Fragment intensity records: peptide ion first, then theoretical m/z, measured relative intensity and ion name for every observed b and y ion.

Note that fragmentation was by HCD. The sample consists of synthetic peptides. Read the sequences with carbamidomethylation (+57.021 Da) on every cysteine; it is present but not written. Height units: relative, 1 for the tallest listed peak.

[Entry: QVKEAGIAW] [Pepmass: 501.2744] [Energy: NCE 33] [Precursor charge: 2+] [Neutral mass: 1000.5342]
MZ|I|label
205.097|1.000|y1
228.134|0.030|b2
276.134|0.510|y2
356.229|0.020|b3
485.272|0.030|b4
556.309|0.030|b5
613.330|0.100|b6
726.414|0.080|b7
774.414|0.080|y7
797.452|0.080|b8

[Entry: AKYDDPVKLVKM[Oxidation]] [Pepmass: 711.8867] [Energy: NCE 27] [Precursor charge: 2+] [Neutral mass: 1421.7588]
MZ|I|label
166.053|0.456|y1
200.139|0.491|b2
294.148|0.702|y2
363.203|0.158|b3
393.217|0.158|y3
395.193|0.140|b7²⁺
478.230|0.211|b4
506.301|0.123|y4
565.316|0.123|b10²⁺
593.257|0.807|b5
612.321|0.631|y10²⁺
629.364|0.491|b11²⁺
634.396|0.175|y5
676.368|0.211|y11²⁺
789.378|0.123|b7
830.517|1.000|y7
917.473|0.193|b8
945.544|0.298|y8
1030.557|0.211|b9
1060.571|0.316|y9
1129.625|0.772|b10
1223.634|0.562|y10
1257.720|0.123|b11

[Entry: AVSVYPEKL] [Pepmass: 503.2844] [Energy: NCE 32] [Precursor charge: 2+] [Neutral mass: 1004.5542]
MZ|I|label
132.102|0.080|y1
171.113|0.360|b2
258.145|0.160|b3
260.197|0.310|y2
325.181|0.060|y5²⁺
357.213|0.020|b4
389.239|0.060|y3
486.292|1.000|y4
649.356|0.550|y5
748.424|0.060|y6
835.456|0.520|y7
934.524|0.010|y8